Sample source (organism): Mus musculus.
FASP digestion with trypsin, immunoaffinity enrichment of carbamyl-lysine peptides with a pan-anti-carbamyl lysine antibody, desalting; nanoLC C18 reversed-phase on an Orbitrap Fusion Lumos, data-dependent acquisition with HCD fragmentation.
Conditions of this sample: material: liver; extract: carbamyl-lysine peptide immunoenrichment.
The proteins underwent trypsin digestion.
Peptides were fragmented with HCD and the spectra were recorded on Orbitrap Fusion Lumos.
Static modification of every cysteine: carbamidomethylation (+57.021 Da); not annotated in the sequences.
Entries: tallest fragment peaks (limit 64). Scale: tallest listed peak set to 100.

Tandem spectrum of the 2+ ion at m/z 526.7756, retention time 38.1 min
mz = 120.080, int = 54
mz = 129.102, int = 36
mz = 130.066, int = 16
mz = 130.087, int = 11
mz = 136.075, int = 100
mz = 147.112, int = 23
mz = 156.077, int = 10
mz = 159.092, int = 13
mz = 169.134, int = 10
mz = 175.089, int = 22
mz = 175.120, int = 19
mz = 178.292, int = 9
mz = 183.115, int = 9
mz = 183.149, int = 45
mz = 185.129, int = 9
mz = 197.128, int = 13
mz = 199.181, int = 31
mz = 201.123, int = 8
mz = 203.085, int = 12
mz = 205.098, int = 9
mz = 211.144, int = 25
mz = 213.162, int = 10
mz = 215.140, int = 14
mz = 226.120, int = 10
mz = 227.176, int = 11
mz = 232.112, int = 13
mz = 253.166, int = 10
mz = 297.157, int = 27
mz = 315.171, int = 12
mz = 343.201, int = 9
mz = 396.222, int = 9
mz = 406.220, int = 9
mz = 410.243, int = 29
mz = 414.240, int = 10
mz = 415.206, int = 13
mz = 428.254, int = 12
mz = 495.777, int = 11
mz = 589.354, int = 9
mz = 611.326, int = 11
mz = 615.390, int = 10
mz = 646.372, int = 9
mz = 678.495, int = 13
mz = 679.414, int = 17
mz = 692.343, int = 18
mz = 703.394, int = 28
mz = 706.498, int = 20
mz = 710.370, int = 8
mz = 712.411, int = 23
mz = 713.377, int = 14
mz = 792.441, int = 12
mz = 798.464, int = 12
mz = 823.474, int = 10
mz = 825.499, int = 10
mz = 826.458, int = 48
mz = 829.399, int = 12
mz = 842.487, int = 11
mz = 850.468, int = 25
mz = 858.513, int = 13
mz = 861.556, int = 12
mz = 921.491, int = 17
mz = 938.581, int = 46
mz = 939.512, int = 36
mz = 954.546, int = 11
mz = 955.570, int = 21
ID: MAFGATLDVK 99%
PTMs: none
Molecular formula: C47H77N11O14S
Theoretical neutral mass: 1051.5372 Da
Mass error: -0.5 ppm
Backbone bonds with an ion: 6 of 9
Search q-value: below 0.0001
Protein match: Protein transport protein Sec23B (Sec23b, Q9D662)
Location: 402-411
Measured neutral mass: 1051.537 Da
Order taken from the database: A5-L7, D8-V9
Annotation:
120.080,imm(F)
129.102,y1-H2O
130.087,y1-NH3
147.112,y1
175.089,a2
203.085,b2
343.201,y3-H2O
646.372,y6
692.343,b7
703.394,y7
850.468,y8
921.491,y9